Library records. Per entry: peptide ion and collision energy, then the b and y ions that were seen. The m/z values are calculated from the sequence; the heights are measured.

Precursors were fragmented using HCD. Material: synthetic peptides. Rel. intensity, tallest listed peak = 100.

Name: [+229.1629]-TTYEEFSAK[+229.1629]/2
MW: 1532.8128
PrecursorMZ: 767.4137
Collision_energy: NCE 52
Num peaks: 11
331.218 100 b1
376.276 34 y1
432.266 67 b2
447.313 19 y2
534.345 13 y3
595.329 24 b3
681.413 5 y4
724.371 32 b4
810.456 1 y5
853.414 11 b5
1000.482 1 b6

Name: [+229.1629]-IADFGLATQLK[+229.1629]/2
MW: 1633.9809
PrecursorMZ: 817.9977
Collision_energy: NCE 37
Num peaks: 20
343.254 51 b1
376.276 57 y1
414.291 27 b2
489.360 33 y2
529.318 100 b3
617.418 22 y3
676.387 16 b4
718.466 29 y4
733.408 35 b5
789.503 31 y5
846.492 33 b6
902.587 8 y6
917.529 27 b7
959.609 27 y7
1018.577 14 b8
1106.677 43 y8
1146.636 18 b9
1221.704 14 y9
1259.720 10 b10
1292.741 31 y10

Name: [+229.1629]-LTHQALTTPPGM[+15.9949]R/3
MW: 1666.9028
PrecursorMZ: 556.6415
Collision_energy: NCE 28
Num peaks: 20
175.119 2 y1
287.144 12 y5++
291.184 5 b3++
343.254 2 b1
355.213 73 b4++
390.732 100 b5++
444.302 5 b2
447.274 23 b6++
476.229 6 y4
497.798 7 b7++
548.322 3 b8++
573.281 30 y5
581.361 24 b3
674.329 10 y6
709.419 3 b4
775.377 16 y7
780.457 3 b5
888.461 6 y8
893.541 2 b6
959.498 4 y9

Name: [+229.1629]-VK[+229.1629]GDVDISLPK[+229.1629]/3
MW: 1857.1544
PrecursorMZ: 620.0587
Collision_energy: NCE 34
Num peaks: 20
237.168 9 y2++
329.239 3 b1
343.752 2 b2++
372.263 1 b3++
376.276 8 y1
429.776 63 b4++
473.328 83 y2
479.310 8 b5++
536.824 100 b6++
586.413 8 y3
593.366 26 b7++
636.882 50 b8++
673.445 16 y4
693.424 19 b9++
765.469 4 y10++
786.529 13 y5
858.545 1 b4
901.556 3 y6
1000.624 6 y7
1072.640 2 b6

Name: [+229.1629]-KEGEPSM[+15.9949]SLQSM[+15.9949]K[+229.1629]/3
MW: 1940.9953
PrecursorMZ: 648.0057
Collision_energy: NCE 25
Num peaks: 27
305.675 6 y3++
369.704 20 y4++
376.276 23 y1
385.716 3 b5++
426.247 11 y5++
429.232 6 b6++
469.763 9 y6++
487.308 9 b2
502.750 26 b7++
523.311 29 y2
543.280 9 y7++
546.266 43 b8++
602.808 63 b9++
610.343 94 y3
635.323 89 y9++
666.837 49 b10++
673.372 100 b4
710.353 23 b11++
738.402 83 y4
783.871 9 b12++
851.486 11 y5
857.457 9 b6
938.518 17 y6
1004.492 14 b7
1085.553 3 y7
1091.524 9 b8
1204.608 17 b9

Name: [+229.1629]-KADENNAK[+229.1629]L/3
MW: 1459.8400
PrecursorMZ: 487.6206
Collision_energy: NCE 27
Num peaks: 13
132.102 6 y1
272.668 9 b3++
337.190 10 b4++
394.211 10 b5++
429.302 59 b2
451.232 22 b6++
486.751 21 b7++
489.360 100 y2
544.329 62 b3
560.397 51 y3
673.372 29 b4
674.440 16 y4
787.415 18 b5

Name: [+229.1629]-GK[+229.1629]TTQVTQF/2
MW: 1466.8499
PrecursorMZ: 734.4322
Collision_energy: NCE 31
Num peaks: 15
166.086 2 y1
287.192 2 b1
294.145 8 y2
395.193 7 y3
423.776 8 b4++
487.805 58 b5++
537.340 76 b6++
587.863 91 b7++
644.450 3 b2
651.893 100 b8++
745.497 4 b3
846.545 6 b4
974.604 22 b5
1073.672 23 b6
1174.720 17 b7

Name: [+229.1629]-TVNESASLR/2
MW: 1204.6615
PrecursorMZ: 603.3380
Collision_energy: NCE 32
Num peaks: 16
175.119 100 y1
288.203 8 y2
331.218 42 b1
375.235 5 y3
430.286 22 b2
446.272 7 y4
533.304 66 y5
544.329 21 b3
662.347 10 y6
673.372 61 b4
760.404 26 b5
776.390 32 y7
831.441 45 b6
875.458 46 y8
918.473 68 b7
1031.557 36 b8

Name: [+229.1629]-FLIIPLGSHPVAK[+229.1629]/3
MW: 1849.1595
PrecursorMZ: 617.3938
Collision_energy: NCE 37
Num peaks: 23
322.221 15 y4++
376.276 17 y1
377.239 5 b1
390.750 4 y5++
447.313 35 y2
462.777 2 y7++
490.323 14 b2
546.381 15 y3
567.845 7 y9++
603.407 37 b3
624.387 2 y10++
643.434 100 y4
702.434 1 b11++
716.491 65 b4
737.953 1 b12++
780.493 1 y5
813.544 2 b5
924.546 3 y7
926.628 7 b6
983.649 9 b7
1070.681 20 b8
1134.683 5 y9
1207.740 2 b9

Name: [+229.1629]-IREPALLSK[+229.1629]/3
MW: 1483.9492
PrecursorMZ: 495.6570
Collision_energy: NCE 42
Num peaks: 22
250.181 30 b2++
314.703 14 b3++
343.254 11 b1
345.242 2 y4++
363.229 7 b4++
376.276 33 y1
398.748 27 b5++
455.290 21 b6++
463.308 100 y2
499.355 4 b2
511.832 9 b7++
555.348 3 b8++
571.858 3 y8++
576.392 53 y3
628.398 13 b3
689.476 16 y4
725.451 3 b4
760.513 7 y5
796.488 13 b5
857.566 14 y6
909.572 14 b6
1022.656 4 b7

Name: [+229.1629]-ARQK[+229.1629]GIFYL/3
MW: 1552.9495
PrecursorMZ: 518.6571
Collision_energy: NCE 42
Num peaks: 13
132.102 56 y1
229.158 44 b2++
293.187 8 b3++
295.165 100 y2
301.207 24 b1
457.308 56 b2
471.816 12 b4++
500.327 72 b5++
556.869 100 b6++
585.367 20 b3
627.382 4 y8++
630.403 68 b7++
969.597 4 y6

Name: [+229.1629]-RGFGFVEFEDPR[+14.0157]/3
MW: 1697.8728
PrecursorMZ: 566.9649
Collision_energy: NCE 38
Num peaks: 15
189.135 16 y1
286.187 100 y2
324.195 1 b4++
386.271 1 b1
397.729 6 b5++
447.263 5 b6++
511.785 21 b7++
585.319 5 b8++
647.383 1 b4
649.840 6 b9++
707.354 22 b10++
794.451 4 b5
893.519 2 b6
1022.562 4 b7
1256.595 2 y10

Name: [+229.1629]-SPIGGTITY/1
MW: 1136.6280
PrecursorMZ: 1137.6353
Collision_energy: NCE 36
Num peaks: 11
182.081 1 y1
283.129 7 y2
317.202 100 b1
414.255 11 b2
527.339 39 b3
584.361 33 b4
641.382 40 b5
742.430 65 b6
821.440 6 y8
855.514 18 b7
956.561 8 b8

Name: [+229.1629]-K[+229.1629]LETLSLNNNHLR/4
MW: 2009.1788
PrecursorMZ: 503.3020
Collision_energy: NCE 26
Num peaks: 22
175.119 15 y1
213.135 8 y3++
270.156 8 y4++
288.203 15 y2
327.178 8 y5++
384.199 15 y6++
415.281 8 b3++
425.262 27 y3
440.741 8 y7++
465.805 19 b4++
484.257 4 y8++
522.347 38 b5++
539.305 23 y4
565.863 100 b6++
575.002 15 b11+++
612.696 8 b12+++
622.405 54 b7++
653.348 38 y5
679.426 38 b8++
736.448 19 b9++
767.391 31 y6
793.469 15 b10++